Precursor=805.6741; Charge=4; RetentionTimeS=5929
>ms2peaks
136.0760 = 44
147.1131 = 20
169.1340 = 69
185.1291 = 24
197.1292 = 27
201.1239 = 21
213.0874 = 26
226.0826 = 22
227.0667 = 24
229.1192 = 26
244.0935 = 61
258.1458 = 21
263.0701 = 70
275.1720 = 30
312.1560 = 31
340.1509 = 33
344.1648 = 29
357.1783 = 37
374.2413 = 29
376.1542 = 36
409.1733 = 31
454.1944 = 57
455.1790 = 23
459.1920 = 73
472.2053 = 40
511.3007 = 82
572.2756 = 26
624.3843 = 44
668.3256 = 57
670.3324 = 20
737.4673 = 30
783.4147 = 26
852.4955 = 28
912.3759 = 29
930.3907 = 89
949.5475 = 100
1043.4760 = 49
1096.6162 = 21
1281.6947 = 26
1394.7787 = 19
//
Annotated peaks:
136.0760,Imm-Y
147.1131,y1
169.1340,internal PV-CO
185.1291,internal LA
197.1292,internal PV
201.1239,internal DL-CO
213.0874,internal DP
226.0826,b2-H2O
227.0667,b2-NH3
229.1192,internal DL
244.0935,b2
258.1458,y2-NH3
263.0701,internal M[Oxidation]D
275.1720,y2
312.1560,internal DPV
340.1509,b3-NH3
344.1648,internal PVM[Oxidation]
357.1783,b3
374.2413,y3
376.1542,internal M[Oxidation]DL
454.1944,b4-H2O
455.1790,b4-NH3
459.1920,internal DPVM[Oxidation]
472.2053,b4
511.3007,y4
572.2756,internal PVM[Oxidation]DL
624.3843,y5
668.3256,b6
737.4673,y6
852.4955,y7
912.3759,b8-H2O
930.3907,b8
949.5475,y8
1043.4760,b9
1096.6162,y9
1281.6947,y11
1394.7787,y12
Best candidate: QDLDPVM[Oxidation]DLLALYQGHLANFPDIIHVQK (99%)
Modified residues: oxidation on M7
Elemental formula: C146H227N37O43S
Theoretical neutral mass: 3218.6434 Da
Share of listed intensity explained: 95%
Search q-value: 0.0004
Source protein: Sorting nexin-18 (SNX18, Q96RF0)
Location: 513-540
Organism: Homo sapiens
Order taken from the database: Q1-D2, P5-V6, M7-D8, L10-H16, A18-N19

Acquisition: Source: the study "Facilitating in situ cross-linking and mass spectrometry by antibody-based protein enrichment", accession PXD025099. In terms of species, the sample is from Homo sapiens. The study tests whether antibody-based enrichment after in situ cross-linking of living cells raises the number of cross-links identified on a target protein and its interactors. Here cell lysates were immunoprecipitated with an antibody against the CCT chaperonin, after no cross-linking, formaldehyde cross-linking or DSS cross-linking. Experimental condition: treatment: no cross-linker; extract: anti-CCT antibody immunoprecipitation. Proteins were digested with trypsin. These are HCD spectra acquired on Q Exactive HF.